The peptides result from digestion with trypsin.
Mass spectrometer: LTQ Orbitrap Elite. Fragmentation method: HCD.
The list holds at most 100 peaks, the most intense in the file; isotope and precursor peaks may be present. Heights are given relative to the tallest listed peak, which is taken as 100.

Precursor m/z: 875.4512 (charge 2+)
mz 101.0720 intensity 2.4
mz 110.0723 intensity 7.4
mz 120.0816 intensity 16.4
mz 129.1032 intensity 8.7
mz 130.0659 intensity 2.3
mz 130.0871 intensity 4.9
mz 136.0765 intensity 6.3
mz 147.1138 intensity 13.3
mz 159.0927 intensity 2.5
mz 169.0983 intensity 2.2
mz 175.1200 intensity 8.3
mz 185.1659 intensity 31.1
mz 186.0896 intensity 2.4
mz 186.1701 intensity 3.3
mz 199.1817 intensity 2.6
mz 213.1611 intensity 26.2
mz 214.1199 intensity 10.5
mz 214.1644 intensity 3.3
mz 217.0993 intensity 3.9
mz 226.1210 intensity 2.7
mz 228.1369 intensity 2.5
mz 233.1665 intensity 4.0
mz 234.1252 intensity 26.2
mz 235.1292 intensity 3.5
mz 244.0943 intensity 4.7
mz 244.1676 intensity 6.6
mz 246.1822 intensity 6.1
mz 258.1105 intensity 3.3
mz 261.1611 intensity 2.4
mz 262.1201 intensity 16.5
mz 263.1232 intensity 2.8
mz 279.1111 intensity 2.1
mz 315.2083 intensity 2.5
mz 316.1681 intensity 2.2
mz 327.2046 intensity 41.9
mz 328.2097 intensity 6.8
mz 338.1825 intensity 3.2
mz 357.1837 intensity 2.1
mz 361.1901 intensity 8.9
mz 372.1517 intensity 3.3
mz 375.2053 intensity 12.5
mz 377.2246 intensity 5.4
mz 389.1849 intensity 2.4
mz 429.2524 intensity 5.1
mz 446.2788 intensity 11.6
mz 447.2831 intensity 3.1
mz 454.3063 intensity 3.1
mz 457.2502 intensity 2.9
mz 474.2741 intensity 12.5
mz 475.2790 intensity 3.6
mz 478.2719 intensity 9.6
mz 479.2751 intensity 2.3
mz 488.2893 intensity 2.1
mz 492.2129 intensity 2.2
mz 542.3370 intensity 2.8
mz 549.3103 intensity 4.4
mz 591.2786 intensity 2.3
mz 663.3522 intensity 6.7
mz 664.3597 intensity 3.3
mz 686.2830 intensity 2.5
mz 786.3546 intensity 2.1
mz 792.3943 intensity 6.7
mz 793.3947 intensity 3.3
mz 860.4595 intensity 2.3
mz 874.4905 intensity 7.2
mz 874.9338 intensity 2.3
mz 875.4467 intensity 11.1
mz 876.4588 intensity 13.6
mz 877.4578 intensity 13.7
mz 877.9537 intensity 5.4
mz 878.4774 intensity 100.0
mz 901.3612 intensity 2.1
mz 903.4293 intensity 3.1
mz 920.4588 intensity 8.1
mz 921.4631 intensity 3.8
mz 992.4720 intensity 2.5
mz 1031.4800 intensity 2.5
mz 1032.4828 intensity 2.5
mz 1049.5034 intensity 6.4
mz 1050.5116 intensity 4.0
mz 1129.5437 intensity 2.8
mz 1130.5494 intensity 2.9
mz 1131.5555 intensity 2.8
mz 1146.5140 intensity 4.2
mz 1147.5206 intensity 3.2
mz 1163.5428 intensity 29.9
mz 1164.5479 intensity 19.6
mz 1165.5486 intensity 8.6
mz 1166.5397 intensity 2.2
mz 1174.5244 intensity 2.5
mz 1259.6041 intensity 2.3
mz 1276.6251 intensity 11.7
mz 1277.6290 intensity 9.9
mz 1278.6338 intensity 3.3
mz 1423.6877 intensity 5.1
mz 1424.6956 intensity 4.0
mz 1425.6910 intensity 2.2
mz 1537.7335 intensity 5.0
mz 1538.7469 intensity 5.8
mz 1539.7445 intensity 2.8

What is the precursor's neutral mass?
Mass (neutral) 1748.888 Da, computed as (m/z − 1.00728) × 2.

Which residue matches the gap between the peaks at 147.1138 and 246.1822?
The difference is 99.0684, which corresponds to valine (V), residue mass 99.0684.

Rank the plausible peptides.
IVNFINEQENATMVK
Probability correct: 0.99
Alternatives: -

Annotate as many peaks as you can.
- immonium Q, 101.0720
- immonium F, 120.0816
- y1-H2O, 129.1032
- y1-NH3, 130.0871
- y1, 147.1138
- a2, 185.1659
- internal NA, 186.0896
- a2 isotope, 186.1701
- b2, 213.1611
- internal VN, 214.1199
- b2 isotope, 214.1644
- internal IN, 228.1369
- internal FI-CO, 233.1665
- internal NF-CO, 234.1252
- internal NF-CO isotope, 235.1292
- internal NE, 244.0943
- y2, 246.1822
- internal EQ, 258.1105
- internal FI, 261.1611
- internal NF, 262.1201
- internal NF isotope, 263.1232
- b3, 327.2046
- b3 isotope, 328.2097
- internal VNF, 361.1901
- internal NEQ, 372.1517
- internal NFI, 375.2053
- y3, 377.2246
- a4, 446.2788
- a4 isotope, 447.2831
- b4-NH3, 457.2502
- b4, 474.2741
- b4 isotope, 475.2790
- y4, 478.2719
- y4 isotope, 479.2751
- y5, 549.3103
- y6, 663.3522
- y6 isotope, 664.3597
- y7, 792.3943
- y7 isotope, 793.3947
- parent 2+, 875.4467
- y8-NH3, 903.4293
- y8, 920.4588
- y8 isotope, 921.4631
- y9-H2O, 1031.4800
- y9-H2O isotope, 1032.4828
- y9, 1049.5034
- y9 isotope, 1050.5116
- y10-NH3, 1146.5140
- y10-NH3 isotope, 1147.5206
- y10, 1163.5428
- y10 isotope, 1164.5479
- y10 2nd isotope, 1165.5486
- y11-NH3, 1259.6041
- y11, 1276.6251
- y11 isotope, 1277.6290
- y11 2nd isotope, 1278.6338
- y12, 1423.6877
- y12 isotope, 1424.6956
- y12 2nd isotope, 1425.6910
- y13, 1537.7335
- y13 isotope, 1538.7469
- y13 2nd isotope, 1539.7445

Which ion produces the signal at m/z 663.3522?
m/z 663.3522 is y6: the last 6 residues (NATMVK), charge 1+.

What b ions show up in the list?
b2, b3 and b4.